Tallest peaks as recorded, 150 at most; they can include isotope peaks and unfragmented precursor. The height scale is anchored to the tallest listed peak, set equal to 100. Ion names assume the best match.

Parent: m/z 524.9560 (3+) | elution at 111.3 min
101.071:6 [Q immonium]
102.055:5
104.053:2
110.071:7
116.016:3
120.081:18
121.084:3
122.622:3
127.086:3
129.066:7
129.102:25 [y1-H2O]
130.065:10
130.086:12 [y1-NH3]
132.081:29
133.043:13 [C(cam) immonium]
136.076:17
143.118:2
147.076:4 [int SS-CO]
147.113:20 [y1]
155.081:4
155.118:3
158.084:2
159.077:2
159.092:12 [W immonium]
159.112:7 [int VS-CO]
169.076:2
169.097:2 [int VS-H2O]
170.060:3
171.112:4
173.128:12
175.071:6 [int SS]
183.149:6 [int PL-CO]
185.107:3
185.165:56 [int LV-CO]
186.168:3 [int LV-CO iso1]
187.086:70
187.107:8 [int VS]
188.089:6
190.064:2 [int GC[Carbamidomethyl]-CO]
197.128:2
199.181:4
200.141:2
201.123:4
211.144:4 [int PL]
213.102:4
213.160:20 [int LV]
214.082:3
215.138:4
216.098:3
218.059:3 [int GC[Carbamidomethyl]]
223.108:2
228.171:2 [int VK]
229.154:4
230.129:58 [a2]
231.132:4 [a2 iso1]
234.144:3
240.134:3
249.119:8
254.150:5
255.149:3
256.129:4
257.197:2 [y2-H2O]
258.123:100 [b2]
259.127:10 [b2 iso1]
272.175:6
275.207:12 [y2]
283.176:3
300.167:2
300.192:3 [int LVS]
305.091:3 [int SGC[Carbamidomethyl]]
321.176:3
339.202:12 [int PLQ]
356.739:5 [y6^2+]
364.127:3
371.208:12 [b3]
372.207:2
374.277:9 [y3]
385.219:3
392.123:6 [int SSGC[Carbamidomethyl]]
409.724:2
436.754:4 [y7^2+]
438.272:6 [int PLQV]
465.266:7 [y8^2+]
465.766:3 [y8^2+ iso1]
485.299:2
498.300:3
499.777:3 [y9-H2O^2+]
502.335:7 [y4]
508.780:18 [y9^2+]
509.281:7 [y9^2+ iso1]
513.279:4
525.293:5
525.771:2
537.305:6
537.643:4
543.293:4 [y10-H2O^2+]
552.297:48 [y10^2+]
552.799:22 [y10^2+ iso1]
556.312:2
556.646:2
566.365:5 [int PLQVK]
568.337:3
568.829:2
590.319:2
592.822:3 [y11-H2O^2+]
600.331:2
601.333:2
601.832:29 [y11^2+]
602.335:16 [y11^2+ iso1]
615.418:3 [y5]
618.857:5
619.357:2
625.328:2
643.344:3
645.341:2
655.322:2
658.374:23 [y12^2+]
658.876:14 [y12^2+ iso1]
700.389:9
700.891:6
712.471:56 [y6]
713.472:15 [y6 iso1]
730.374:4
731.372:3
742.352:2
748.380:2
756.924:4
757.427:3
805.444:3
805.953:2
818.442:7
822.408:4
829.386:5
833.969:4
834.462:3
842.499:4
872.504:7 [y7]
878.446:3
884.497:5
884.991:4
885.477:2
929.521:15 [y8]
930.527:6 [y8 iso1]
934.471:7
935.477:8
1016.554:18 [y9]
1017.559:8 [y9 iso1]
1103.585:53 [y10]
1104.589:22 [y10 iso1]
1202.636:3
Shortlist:
  AWLVSSGC[Carbamidomethyl]PLQVKK (prob. 0.99)
PTMs: carbamidomethylation on C8 | Elemental formula: C71H117N19O19S | Calculated monoisotopic mass: 1571.8494 Da | Error: -2.0 ppm | Bonds covered: 12 of 13 | Source protein: SURP and G-patch domain-containing protein 2 (SUGP2, Q8IX01) | Residues: 533-546 | Observed mass: 1571.846 Da

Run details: This sample is of Homo sapiens origin. Sarkosyl-insoluble pellets dissolved in hexafluoroisopropanol, dried, reduced/alkylated in urea, digested with Lys-C then trypsin, desalted on C18/Poros R3 stage tips; label-free LC-MS/MS on Q Exactive Plus Orbitrap. Digestion enzyme: trypsin. Fragmentation mode: HCD.